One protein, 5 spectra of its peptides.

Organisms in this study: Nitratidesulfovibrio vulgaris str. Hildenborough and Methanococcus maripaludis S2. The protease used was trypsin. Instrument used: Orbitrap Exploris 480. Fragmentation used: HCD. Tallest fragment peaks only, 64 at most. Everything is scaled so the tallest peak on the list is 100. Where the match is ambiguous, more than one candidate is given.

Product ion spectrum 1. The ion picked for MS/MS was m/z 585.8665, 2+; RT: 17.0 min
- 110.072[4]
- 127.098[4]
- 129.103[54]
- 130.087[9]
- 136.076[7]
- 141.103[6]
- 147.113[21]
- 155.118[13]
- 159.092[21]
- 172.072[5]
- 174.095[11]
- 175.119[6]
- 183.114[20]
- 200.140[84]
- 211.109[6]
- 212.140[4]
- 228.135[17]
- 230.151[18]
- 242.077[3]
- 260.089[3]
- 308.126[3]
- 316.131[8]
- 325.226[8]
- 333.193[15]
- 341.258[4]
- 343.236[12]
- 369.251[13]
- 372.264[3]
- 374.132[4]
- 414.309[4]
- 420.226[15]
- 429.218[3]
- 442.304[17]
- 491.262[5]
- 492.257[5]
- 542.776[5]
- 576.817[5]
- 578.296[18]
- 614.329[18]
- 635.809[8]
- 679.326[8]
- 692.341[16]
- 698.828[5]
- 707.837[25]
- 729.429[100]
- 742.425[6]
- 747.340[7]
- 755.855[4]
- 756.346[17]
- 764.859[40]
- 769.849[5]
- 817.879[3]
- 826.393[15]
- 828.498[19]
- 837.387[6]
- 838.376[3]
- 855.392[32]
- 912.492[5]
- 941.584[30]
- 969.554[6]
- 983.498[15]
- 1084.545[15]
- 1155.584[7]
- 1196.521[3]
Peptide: TKLVPIVSSAR (99%)
Peaks accounted for:
y7	729.429
y9	941.584
y8	828.498
b2	230.151
b4	442.304
y3	333.193
y4	420.226
b3	343.236
b3-H2O	325.226
y1	175.119
internal KLV	341.258
b2-H2O	212.140
a4	414.309
Looks chimeric with: NLNGSDATKYNSASWK, 3+, precursor 585.95. Ions: y1 147.113, b2 228.135, y4 491.262, y5 578.296, y6 692.341, y8 983.498, y9 1084.545, y10 1155.584

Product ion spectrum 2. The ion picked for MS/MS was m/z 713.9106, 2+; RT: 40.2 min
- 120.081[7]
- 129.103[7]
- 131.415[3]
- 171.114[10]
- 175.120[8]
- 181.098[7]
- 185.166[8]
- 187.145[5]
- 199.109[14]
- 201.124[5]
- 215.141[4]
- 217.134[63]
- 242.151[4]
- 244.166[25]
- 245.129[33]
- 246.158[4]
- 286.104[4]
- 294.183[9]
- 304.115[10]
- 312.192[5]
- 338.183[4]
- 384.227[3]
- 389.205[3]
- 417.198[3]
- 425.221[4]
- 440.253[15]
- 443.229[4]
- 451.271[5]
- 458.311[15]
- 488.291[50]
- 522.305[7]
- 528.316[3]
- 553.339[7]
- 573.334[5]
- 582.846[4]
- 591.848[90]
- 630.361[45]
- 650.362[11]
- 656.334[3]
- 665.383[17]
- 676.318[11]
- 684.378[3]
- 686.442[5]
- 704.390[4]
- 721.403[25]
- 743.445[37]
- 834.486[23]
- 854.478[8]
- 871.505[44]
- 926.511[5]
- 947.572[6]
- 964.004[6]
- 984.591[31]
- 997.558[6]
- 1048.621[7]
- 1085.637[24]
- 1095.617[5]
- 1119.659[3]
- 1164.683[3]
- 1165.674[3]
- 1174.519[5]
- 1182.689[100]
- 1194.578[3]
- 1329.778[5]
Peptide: PFPTLQIGDLVAR (99%)
Peaks accounted for:
y11	1182.689
y11 2+	591.848
a2	217.134
y6	630.361
y8	871.505
y7	743.445
b2	245.129
y9	984.591
y10	1085.637
y12 2+	665.383
y4	458.311
internal PTLQ	440.253
internal PT	199.109
internal IG	171.114
internal PTL-H2O	294.183
y1	175.120
b8	854.478
internal PTLQI	553.339
imm(F)	120.081
internal PT-H2O	181.098
internal TL-CO	187.145
internal PTL	312.192
y5	573.334
y11-H2O 2+	582.846
internal LQ	242.151
internal TL	215.141
y2	246.158
b4-H2O	425.221
b4	443.229
b6	684.378
y11-NH3	1165.674
y11-H2O	1164.683
Looks chimeric with: TSDIAGDGTTTATILAQAIYR, 3+, precursor 713.71. Ions: b3 304.115, y2 338.183, b4 417.198, y3 451.271, y4 522.305, y5 650.362, y6 721.403, y7 834.486, y8 947.572, y9 1048.621, y10 1119.659

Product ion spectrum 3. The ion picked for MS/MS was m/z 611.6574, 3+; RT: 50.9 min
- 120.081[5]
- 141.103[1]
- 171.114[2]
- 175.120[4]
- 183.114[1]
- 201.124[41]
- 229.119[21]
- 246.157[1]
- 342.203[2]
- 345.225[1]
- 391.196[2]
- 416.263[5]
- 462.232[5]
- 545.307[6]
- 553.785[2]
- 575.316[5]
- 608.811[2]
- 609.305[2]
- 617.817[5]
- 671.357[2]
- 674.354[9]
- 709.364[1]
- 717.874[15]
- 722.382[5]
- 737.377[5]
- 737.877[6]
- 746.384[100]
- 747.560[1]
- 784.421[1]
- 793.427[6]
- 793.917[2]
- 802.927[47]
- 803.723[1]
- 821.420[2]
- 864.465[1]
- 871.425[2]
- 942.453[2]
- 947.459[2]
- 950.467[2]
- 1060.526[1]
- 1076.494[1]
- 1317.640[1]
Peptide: DLIGSLQREFEEAVAR (99%)
Peaks accounted for:
y13 2+	746.384
y14 2+	802.927
a2	201.124
b2	229.119
y12 2+	717.874
y6	674.354
y13-NH3 2+	737.877
y5	545.307
y13-H2O 2+	737.377
imm(F)	120.081
y10 2+	617.817
y4	416.263
y1	175.120
y9 2+	553.785
y8	950.467
y7	821.420
b3	342.203
y14-H2O 2+	793.917
y10-H2O 2+	608.811
y10-NH3 2+	609.305
y2	246.157
y3	345.225
Looks chimeric with: LGSAQDIADAVAFLASER, 3+, precursor 611.99. Ions: b2 171.114, y3 391.196, y4 462.232, y5 575.316, y6 722.382, y7 793.427, b9 871.425, b10 942.453

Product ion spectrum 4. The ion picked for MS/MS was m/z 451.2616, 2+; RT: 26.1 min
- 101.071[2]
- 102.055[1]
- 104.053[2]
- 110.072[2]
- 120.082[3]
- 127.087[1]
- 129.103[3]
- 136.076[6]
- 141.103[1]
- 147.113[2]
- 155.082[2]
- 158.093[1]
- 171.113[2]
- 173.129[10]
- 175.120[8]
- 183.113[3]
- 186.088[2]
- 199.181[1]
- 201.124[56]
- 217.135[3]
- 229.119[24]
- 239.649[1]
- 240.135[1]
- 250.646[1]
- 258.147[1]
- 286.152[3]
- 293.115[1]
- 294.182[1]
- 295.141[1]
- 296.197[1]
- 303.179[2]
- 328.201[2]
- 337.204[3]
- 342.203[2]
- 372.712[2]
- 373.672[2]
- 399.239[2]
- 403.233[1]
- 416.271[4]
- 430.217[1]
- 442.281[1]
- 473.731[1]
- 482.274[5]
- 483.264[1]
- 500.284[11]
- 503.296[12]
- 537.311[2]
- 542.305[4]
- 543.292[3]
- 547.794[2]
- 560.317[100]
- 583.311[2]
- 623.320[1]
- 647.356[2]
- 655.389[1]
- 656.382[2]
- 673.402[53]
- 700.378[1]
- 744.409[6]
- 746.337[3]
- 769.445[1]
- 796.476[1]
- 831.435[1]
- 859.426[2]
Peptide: DLIGSLQR (98%)
Peaks accounted for:
y5	560.317
a2	201.124
y6	673.402
b2	229.119
y4	503.296
y1	175.120
y5-H2O	542.305
y6 2+	337.204
y5-NH3	543.292
y2-NH3	286.152
internal IG	171.113
y2	303.179
y6-H2O 2+	328.201
imm(Q)	101.071
b3	342.203
y3-NH3	399.239
y1-NH3	158.093
internal IGS	258.147
y6-H2O	655.389
internal IGS-H2O	240.135

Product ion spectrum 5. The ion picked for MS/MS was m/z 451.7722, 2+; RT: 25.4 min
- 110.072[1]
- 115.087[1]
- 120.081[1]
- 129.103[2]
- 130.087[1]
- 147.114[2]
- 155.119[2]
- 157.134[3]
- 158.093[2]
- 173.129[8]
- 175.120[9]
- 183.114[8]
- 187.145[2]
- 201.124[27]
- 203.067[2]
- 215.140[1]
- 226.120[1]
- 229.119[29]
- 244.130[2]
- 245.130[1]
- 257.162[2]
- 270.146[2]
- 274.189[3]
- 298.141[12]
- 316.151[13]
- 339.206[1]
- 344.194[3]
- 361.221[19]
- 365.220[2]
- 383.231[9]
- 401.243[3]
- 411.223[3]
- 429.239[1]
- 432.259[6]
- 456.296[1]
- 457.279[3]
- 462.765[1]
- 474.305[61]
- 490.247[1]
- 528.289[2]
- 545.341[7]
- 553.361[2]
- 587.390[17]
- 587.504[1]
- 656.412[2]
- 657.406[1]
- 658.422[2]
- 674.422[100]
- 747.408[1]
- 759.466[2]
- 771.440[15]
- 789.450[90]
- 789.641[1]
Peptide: IDSILSVR (99%)
Peaks accounted for:
y6	674.422
y7	789.450
y4	474.305
b2	229.119
a2	201.124
y3	361.221
y5	587.390
y7-H2O	771.440
b3	316.151
b3-H2O	298.141
y1	175.120
y4-NH3	457.279
y3-NH3	344.194
a4	401.243
y2	274.189
b4-H2O	411.223
y6-H2O	656.412
internal DS	203.067
y1-NH3	158.093
y2-NH3	257.162
y4-H2O	456.296
b4	429.239

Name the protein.
Oxidoreductase, 2-nitropropane dioxygenase family (DVU_2064, Q72AD3, Nitratidesulfovibrio vulgaris).

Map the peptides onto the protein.
PFPTLQIGDLVAR (2-14), TKLVPIVSSAR (136-146), IDSILSVR (343-350), DLIGSLQR (351-358), DLIGSLQREFEEAVAR (351-366).

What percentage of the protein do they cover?
The sequence coverage is 48 of 373 residues, equal to 13%.